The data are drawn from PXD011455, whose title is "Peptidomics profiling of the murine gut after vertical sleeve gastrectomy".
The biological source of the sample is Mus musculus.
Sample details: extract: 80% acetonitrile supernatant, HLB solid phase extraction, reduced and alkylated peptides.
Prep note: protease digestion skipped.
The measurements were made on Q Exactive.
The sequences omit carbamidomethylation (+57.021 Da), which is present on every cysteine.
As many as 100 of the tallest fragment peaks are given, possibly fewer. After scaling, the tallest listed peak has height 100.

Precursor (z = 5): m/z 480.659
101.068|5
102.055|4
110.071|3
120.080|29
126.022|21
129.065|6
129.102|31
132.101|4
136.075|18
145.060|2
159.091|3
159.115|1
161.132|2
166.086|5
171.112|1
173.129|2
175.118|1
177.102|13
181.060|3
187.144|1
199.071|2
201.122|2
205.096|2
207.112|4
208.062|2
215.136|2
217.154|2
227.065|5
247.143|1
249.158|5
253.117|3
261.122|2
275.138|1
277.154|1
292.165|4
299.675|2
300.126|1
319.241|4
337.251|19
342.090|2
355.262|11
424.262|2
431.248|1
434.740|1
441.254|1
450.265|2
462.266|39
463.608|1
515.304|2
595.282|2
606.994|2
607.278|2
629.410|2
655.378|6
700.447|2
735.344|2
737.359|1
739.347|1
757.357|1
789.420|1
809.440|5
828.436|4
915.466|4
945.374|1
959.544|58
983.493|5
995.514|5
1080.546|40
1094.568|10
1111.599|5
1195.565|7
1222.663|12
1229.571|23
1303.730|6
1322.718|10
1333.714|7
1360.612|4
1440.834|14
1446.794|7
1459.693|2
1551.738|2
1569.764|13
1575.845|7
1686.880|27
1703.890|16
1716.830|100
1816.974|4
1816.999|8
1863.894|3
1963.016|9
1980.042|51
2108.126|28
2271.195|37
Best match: GAYKYIQELWRKKQSDVMR 99%
Modified residues: none
Elemental formula: C108H171N31O29S
Explained intensity: 27%
Cleavages seen: 11 of 18
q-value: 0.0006
Protein's organism: Mus musculus
Order not fixed by the main ion series: G1-A2, W10-K13, S15-M18
Fragment matches: 1980.042 y15 | 2271.195 y17 | 2108.126 y16 | 1686.880 y13-NH3 | 136.075 imm. Y | 1703.890 y13 | 1963.016 y15-NH3 | 1575.845 y12 | 1446.794 y11 | 1333.714 y10 | 129.065 b2 | 1816.974 y14 | 102.055 imm. E | 159.091 imm. W | 607.278 y5 | 735.344 y6 | 175.118 y1